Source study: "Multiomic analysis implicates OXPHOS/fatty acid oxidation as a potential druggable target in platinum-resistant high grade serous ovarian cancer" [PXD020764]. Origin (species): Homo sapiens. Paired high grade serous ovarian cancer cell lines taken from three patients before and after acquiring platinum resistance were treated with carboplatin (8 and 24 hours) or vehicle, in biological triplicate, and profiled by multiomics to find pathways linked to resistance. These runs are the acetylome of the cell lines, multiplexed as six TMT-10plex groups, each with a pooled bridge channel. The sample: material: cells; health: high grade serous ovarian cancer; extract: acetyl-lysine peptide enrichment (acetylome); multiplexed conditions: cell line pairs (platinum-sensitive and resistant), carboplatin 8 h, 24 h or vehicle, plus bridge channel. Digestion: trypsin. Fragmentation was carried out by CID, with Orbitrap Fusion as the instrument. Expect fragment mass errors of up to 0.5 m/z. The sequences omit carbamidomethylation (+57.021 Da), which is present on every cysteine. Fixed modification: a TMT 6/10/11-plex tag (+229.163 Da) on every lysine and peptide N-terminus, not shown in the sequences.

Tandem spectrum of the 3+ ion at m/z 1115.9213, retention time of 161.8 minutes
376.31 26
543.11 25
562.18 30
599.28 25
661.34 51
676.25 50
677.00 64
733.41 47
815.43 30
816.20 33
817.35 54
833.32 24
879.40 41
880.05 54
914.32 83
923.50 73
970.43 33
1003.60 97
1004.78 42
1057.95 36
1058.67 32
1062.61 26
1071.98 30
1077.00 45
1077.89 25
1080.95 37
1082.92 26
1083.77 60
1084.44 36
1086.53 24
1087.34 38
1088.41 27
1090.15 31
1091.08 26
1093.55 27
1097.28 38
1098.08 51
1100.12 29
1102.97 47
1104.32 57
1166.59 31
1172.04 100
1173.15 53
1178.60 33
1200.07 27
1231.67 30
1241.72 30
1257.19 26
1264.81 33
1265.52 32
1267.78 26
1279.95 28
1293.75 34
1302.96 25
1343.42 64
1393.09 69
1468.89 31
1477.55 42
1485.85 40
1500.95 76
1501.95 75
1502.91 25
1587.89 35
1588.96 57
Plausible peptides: {"TSQTWHGGIATIFQ(deam)SPGDEVWGVVWK": "more likely than not"}
Observed mass: 3344.742 Da
Annotated peaks: {"376.31": "y1", "543.11": "b8(2+)", "562.18": "y2", "599.28": "b9(2+)", "661.34": "y3", "815.43": "b13(2+) or b5-H2O", "817.35": "y5", "833.32": "b5", "880.05": "b14(2+)", "923.50": "b15(2+)", "970.43": "b6", "1003.60": "y6", "1004.78": "y6 M+1", "1057.95": "b18(2+)", "1084.44": "b8", "1172.04": "b20(2+)", "1231.67": "y8", "1257.19": "y21(2+)", "1265.52": "b21(2+)", "1293.75": "b22(2+)", "1343.42": "b23(2+)", "1393.09": "b24(2+)", "1485.85": "b25(2+)", "1500.95": "y11", "1501.95": "y11 M+1", "1587.89": "y12"}